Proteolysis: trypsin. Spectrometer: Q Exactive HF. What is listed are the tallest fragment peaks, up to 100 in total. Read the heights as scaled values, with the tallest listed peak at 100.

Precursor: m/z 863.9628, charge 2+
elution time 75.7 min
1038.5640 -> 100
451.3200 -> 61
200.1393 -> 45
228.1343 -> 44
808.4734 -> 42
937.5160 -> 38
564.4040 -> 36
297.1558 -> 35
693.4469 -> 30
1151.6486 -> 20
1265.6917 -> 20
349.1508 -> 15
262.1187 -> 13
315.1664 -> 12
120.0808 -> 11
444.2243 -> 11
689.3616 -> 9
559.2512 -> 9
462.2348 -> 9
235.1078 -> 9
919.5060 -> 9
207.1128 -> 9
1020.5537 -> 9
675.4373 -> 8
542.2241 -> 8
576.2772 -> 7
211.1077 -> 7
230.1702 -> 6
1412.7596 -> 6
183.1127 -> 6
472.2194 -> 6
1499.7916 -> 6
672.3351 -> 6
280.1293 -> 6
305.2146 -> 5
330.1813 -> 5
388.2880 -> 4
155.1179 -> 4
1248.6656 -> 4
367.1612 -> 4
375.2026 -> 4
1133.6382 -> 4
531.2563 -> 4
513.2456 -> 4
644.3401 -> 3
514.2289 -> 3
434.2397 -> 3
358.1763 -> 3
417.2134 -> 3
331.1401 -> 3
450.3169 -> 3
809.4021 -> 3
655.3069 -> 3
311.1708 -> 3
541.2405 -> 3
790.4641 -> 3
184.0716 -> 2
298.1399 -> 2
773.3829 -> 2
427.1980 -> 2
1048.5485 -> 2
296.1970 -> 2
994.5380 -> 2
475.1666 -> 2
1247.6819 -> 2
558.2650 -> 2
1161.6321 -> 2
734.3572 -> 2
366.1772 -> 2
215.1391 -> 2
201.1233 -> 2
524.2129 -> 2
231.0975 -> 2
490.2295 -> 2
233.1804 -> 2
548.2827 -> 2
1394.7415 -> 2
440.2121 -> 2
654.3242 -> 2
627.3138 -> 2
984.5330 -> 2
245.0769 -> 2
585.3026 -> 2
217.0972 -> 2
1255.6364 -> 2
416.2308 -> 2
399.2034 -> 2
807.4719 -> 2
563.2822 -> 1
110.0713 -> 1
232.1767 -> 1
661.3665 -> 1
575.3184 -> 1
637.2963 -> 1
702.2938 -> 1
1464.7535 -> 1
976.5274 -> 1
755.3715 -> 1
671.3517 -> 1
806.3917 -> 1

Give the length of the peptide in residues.
Number of residues: 12.

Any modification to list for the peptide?
Reportable modification: yes; a TMTpro tag on K12.

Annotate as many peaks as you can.
y1+ +K(+304.21) 451.3200
y2+ +L 564.4040
y3+ +E 693.4469
y4+ +D 808.4734
y5+ +E 937.5160
y6+ +T 1038.5640
y7+ +I 1151.6486
y8+ +N 1265.6917
y9+ +F 1412.7596
y10+ +S 1499.7916
b2+ +NL 228.1343
b3+ +S 315.1664
b4+ +F 462.2348
b5+ +N 576.2772
b6+ +I 689.3616
y3-H2O+ 675.4373
y4-H2O+ 790.4641
y5-H2O+ 919.5060
y6-H2O+ 1020.5537
y7-H2O+ 1133.6382
y8-H2O+ 1247.6819
y8-NH3+ 1248.6656
y9-H2O+ 1394.7415
b2-NH3+ 211.1077
b3-H2O+ 297.1558
b3-NH3+ 298.1399
b4-H2O+ 444.2243
b5-H2O+ 558.2650
b5-NH3+ 559.2512
b6-H2O+ 671.3517
b6-NH3+ 672.3351
b7-NH3+ 773.3829
a2+ 200.1393
a4+ 434.2397
a5+ 548.2827
a6+ 661.3665
int. LS-H2O 183.1127
int. LS 201.1233
int. SF-CO 207.1128
int. IT 215.1391
int. SF-H2O 217.0972
int. TE 231.0975
int. SF 235.1078
int. ED 245.0769
int. FN 262.1187
int. SFN-H2O 331.1401
int. SFN 349.1508
int. FNI 375.2026
int. TEDE 475.1666
immonium F 120.0808
tag ion 305.2146

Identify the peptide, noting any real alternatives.
1. NLSFNITEDELK(+304.21), confident